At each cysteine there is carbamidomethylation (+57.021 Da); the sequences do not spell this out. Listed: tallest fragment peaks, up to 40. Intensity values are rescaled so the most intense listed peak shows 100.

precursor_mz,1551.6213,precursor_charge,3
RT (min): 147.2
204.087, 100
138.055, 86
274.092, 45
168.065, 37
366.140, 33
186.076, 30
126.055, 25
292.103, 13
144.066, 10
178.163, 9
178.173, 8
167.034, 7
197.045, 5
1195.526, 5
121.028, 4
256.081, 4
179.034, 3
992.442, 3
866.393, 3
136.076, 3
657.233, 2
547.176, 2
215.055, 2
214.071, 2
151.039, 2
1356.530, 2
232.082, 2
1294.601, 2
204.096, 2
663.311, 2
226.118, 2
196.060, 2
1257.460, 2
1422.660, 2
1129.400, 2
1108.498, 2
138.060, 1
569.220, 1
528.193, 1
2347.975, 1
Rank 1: no reliable match
Neutral mass: 4651.842 Da

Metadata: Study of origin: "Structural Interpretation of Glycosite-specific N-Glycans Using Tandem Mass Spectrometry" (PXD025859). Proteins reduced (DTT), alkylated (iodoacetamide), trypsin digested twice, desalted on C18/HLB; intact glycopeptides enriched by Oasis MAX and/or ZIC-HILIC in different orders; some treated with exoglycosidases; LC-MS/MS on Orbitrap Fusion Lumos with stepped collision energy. Sample details: organism: Mus musculus; material: brain; treatment: untreated; extract: C18 desalting, MAX then HILIC glycopeptide enrichment. The digesting enzyme was trypsin. Fragmentation: HCD; instrument: Orbitrap Fusion Lumos.